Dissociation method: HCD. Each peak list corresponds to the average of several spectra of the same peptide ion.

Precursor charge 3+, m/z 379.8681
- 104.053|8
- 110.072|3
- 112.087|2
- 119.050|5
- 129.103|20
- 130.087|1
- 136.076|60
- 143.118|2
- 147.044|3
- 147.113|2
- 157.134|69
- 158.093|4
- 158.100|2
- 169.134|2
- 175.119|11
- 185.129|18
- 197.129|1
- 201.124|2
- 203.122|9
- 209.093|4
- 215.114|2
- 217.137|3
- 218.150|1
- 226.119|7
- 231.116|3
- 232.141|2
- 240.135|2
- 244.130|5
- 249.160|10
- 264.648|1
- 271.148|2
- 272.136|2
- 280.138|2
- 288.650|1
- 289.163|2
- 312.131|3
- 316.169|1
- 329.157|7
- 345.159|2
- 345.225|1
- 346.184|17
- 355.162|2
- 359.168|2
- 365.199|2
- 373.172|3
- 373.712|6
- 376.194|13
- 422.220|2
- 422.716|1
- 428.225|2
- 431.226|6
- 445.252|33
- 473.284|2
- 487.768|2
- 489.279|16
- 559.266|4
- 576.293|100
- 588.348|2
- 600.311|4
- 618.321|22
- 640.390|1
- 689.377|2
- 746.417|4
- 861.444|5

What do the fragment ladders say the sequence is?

Neutral precursor mass: 1136.582 Da, from m/z 379.8681 at charge 3+.

y series read C-terminus first; origin at water plus a proton (19.018):
y1 175.119: +156.101 = R
y2 289.163: +114.044 = N
y3 376.194: +87.031 = S
y4 489.279: +113.085 = L/I
y5 618.321: +129.042 = E
y6 746.417: +128.096 = K
y7 861.444: +115.027 = D
Gap between the last y ion and the whole peptide (MH+): 276.15 = a gap consistent with L/I + Y

Reading, N- to C-terminus: (276.15 Da)DKELSNR (unresolved stretches are given as masses). L is written for L/I.

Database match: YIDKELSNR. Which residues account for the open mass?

- YI: calculated 276.147, observed 276.15
The whole peptide comes to 1136.583 Da, against 1136.582 measured.

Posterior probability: 99%
What each peak is:
imm Y 136.076
y5 618.321
y4 489.279
y3 376.194
y1 175.119
a2 249.160
y7^2+ 431.226
y6^2+ 373.712
y7 861.444
y6 746.417
y1-NH3 158.093
y5-H2O 600.311
int DKE 373.172
y2 289.163
y7-H2O^2+ 422.220
y6-NH3^2+ 365.199
y8^2+ 487.768
imm R-NH3 112.087
int DKE-H2O 355.162
y2-NH3 272.136
y3-NH3 359.168
y2-H2O 271.148
y7-NH3^2+ 422.716